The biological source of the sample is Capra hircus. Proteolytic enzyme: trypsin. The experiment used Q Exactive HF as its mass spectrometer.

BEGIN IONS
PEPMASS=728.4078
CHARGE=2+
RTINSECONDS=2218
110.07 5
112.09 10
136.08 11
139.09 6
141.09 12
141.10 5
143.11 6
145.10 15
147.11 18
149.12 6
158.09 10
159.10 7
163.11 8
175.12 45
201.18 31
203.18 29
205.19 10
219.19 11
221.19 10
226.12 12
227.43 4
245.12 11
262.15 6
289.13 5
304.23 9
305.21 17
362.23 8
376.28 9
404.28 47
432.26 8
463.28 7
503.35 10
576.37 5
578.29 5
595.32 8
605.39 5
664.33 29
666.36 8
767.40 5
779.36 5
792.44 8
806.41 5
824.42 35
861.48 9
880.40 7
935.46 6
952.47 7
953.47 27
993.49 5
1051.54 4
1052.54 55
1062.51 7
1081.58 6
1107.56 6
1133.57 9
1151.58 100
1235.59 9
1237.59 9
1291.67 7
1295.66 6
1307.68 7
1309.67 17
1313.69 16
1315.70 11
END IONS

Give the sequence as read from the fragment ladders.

The precursor at m/z 728.4078, charge 2+, has a neutral mass of 1454.801 Da.

y ladder from the C-terminus, baseline water + proton = 19.018:
y1 175.12: +156.10 = R
y2 262.15: +87.03 = S
y4 432.26: +170.11 = a gap that could be A + V, or G + L/I
y5 595.32: +163.06 = Y
y6 666.36: +71.04 = A
y7 767.40: +101.04 = T
y8 824.42: +57.02 = G
y9 953.47: +129.05 = E
y10 1052.54: +99.07 = V
Last y ion to MH+: 403.27 = V with the terminal +304.21

Starting from a proton (1.007), the b series reads from the N-terminus:
b1 404.28: +403.27 = V with the terminal +304.21
b2 503.35: +99.07 = V
b(n) 861.48: +358.13 = residues left unassigned
b(n) 1081.58: +220.10 = a gap that could be G + Y
From the last b ion up to MH+ less water: 356.22 = residues left unassigned

b 1081.58 plus y 432.26 differs from the neutral mass plus two protons by 57.02 = G
b 1081.58 plus y 262.15 differs from the neutral mass plus two protons by 113.09 = L/I

The match is the peptide [iTRAQ8plex]-VVEGTAYGLSR. Its calculated mass is 1454.804 Da. These steps cannot tell L from I.

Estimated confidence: 0.99
Labelled peaks:
1052.54  y10
404.28  b1
175.12  y1
824.42  y8
953.47  y9
245.12  y2-NH3
136.08  imm Y
503.35  b2
158.09  y1-NH3
112.09  imm R-NH3
861.48  b6
376.28  a1
432.26  y4
595.32  y5
666.36  y6
935.46  y9-H2O
262.15  y2
1081.58  b8
578.29  y5-NH3
806.41  y8-H2O
767.40  y7